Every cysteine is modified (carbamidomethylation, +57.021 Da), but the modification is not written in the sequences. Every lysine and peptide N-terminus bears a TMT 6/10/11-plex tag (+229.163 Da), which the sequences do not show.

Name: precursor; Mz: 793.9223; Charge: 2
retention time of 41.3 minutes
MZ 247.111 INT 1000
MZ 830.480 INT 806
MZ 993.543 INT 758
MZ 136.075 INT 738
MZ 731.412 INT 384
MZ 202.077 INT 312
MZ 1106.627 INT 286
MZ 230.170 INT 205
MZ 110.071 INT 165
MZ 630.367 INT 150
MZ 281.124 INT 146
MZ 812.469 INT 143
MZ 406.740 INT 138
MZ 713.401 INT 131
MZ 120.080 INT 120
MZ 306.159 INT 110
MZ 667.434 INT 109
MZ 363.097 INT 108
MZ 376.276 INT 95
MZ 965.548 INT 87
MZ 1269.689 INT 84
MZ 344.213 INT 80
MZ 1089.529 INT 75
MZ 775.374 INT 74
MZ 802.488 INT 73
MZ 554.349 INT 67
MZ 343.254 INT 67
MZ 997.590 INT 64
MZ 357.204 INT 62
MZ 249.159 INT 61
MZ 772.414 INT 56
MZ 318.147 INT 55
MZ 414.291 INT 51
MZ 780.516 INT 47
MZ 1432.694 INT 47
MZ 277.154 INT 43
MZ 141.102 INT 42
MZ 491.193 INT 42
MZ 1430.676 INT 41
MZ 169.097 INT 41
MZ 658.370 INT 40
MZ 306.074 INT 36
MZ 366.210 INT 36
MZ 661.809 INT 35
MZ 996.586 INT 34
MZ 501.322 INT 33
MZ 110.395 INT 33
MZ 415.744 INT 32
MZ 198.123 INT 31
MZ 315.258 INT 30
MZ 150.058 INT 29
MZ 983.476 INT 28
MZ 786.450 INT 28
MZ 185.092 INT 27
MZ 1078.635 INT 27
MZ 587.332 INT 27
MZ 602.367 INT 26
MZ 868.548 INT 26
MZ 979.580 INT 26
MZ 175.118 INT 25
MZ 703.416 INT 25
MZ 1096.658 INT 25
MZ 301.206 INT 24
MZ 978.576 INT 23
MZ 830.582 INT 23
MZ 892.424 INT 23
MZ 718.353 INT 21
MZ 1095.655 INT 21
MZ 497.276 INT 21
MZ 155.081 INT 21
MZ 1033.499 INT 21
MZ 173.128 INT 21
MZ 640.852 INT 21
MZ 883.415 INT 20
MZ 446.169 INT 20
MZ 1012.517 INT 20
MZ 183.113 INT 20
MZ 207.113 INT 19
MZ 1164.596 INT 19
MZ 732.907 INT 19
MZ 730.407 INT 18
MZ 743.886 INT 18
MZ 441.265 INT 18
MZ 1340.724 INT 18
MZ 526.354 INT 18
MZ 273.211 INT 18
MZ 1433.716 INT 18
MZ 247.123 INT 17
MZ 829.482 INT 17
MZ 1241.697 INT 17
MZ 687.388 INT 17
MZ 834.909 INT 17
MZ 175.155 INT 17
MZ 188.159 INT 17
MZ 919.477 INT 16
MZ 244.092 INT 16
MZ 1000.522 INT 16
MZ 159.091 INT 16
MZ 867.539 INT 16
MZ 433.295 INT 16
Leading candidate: IASETVYIYAPM
Match probability: 0.99
Elemental formula: C71[13C]4H116N13[15N]O21S | Monoisotopic mass: 1585.8265 Da | Share of listed intensity explained: 63% | Bonds covered: 11 of 11 | Measured neutral mass: 1585.830 Da | Specificity: one end was not made by the enzyme
Labelled peaks:
247.11 y2
830.48 b6
993.54 b7
136.08 imm(Y)
731.41 b5
1106.63 b8
230.17 tag ion
630.37 b4
812.47 b6-18
713.40 b5-18
965.55 a7
1269.69 b9
802.49 a6
343.25 b1
249.16 internal-YI-28
318.15 y3
414.29 b2
277.15 internal-YI
141.10 internal-AP-28
169.10 internal-AP
501.32 b3
315.26 a1
150.06 y1
1078.64 a8
602.37 a4
703.42 a5
1340.72 b10
1241.70 a9

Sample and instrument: Species sampled: Chryseobacterium sp. P567. Sample conditions: strain: WX1; material: cells; time: 24 h; medium: doxycycline degradation medium. Protease for the digest: trypsin. Mass spectrometer: Orbitrap Exploris 480. Fragmentation method: HCD.